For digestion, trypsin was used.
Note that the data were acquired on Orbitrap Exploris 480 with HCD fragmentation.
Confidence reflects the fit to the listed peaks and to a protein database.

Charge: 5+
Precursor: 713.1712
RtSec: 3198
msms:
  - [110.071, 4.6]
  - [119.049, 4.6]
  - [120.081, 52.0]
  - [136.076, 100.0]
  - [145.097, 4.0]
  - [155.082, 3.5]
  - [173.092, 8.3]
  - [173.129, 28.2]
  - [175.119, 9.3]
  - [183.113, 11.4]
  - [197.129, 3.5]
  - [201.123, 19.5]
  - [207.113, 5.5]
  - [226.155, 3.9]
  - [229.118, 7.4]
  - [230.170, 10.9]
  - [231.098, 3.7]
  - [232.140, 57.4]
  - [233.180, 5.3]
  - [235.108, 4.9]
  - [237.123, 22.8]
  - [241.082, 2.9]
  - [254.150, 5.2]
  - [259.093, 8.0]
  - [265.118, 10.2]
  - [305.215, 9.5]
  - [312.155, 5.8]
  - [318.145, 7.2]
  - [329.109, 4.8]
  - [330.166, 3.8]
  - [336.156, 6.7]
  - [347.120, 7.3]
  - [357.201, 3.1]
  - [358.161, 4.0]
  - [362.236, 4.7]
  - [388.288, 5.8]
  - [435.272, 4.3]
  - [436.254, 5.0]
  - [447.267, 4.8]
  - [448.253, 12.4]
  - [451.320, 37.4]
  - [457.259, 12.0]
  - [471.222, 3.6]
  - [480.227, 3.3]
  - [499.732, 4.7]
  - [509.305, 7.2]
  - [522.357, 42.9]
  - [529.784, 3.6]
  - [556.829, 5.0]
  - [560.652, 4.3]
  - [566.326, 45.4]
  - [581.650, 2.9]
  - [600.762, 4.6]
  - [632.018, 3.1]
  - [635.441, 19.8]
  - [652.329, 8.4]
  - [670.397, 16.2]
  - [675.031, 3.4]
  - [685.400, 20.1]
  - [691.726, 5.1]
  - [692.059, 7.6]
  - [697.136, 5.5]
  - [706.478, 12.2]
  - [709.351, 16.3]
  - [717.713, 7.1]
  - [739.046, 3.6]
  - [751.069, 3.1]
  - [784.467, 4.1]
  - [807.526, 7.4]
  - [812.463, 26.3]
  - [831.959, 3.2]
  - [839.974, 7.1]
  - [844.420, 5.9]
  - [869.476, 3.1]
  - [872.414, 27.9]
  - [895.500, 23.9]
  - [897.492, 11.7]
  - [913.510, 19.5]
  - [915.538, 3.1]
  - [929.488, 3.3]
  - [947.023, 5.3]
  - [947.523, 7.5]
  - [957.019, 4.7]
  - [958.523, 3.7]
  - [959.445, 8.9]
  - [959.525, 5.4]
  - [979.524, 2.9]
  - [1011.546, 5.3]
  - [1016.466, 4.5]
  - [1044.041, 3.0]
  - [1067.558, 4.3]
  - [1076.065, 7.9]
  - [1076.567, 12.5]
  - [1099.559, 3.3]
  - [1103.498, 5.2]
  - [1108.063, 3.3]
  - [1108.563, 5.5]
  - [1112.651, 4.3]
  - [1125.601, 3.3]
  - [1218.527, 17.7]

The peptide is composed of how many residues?
Residues: 27.

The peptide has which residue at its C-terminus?
Arginine [R].

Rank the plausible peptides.
(tmtpro)-GFGFVTYATVEEVDAAM(ox)NARPHK(tmtpro)VDGR
How sure: 99%

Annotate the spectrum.
175.119	y1
232.140	y2
1112.651	y7
556.829	y7 2+
670.397	y9 2+
447.267	y9 3+
581.650	y13 3+
929.488	y14 2+
1108.063	y17 2+
739.046	y17 3+
362.236	b1
509.305	b2
566.326	b3
812.463	b5
913.510	b6
1076.567	b7
897.492	y14-CH4SO 2+
1076.065	y17-CH4SO 2+
1099.559	y17-NH3 2+
895.500	b6-H2O
784.467	a5
312.155	int. TVE-H2O
318.145	int. TYA-H2O
330.166	int. TVE
336.156	int. TYA
358.161	int. VEE
110.071	imm(H)
120.081	imm(F)
136.076	imm(Y)
305.215	whole tag
1108.563	y17 2+ M+1